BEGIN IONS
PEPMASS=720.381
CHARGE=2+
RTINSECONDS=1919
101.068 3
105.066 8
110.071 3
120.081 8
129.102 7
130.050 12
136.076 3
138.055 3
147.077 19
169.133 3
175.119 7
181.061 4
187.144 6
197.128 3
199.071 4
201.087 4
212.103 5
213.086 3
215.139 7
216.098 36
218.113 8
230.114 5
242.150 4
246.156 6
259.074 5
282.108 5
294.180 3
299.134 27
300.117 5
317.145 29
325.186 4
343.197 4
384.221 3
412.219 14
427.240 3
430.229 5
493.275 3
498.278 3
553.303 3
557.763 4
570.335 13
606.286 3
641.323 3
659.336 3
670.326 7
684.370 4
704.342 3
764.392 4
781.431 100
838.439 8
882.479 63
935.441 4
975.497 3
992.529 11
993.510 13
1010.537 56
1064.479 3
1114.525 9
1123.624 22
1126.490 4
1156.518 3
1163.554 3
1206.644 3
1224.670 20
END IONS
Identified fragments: 175.119 is y1, 246.156 is y2, 570.335 is y5, 781.431 is y7, 882.479 is y8, 1010.537 is y9, 1123.624 is y10, 1224.670 is y11, 216.098 is b2, 317.145 is b3, 430.229 is b4, 659.336 is b6, 992.529 is y9-H2O, 993.510 is y9-NH3, 199.071 is b2-NH3, 299.134 is b3-H2O, 300.117 is b3-NH3, 412.219 is b4-H2O, 641.323 is b6-H2O, 187.144 is TL-CO internal, 197.128 is TL-H2O internal, 212.103 is PN internal, 215.139 is TL internal, 230.114 is QT internal, 242.150 is LQ internal, 325.186 is PNL internal, 343.197 is QTL internal
Peptide: SQTLQTPNPNLAR
Reliability: 0.99
PTMs: none
Calculated mass: 1438.7528 Da
Share of listed intensity explained: 72%
Backbone bonds with an ion: 8 of 12
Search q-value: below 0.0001
Taxon: Sordaria macrospora

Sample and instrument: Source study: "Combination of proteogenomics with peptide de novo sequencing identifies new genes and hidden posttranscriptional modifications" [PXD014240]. The sample is from Sordaria macrospora. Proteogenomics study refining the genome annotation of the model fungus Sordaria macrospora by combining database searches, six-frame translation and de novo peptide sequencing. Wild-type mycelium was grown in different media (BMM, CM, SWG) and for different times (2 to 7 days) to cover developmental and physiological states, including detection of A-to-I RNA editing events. Conditions of this sample: strain: R19027 (wild type); genotype: wild type; genome: PRJNA391581; material: mycelium; time: 7 days; medium: BMM liquid medium; method: trypsin digestion, pH 8. The protease used was trypsin.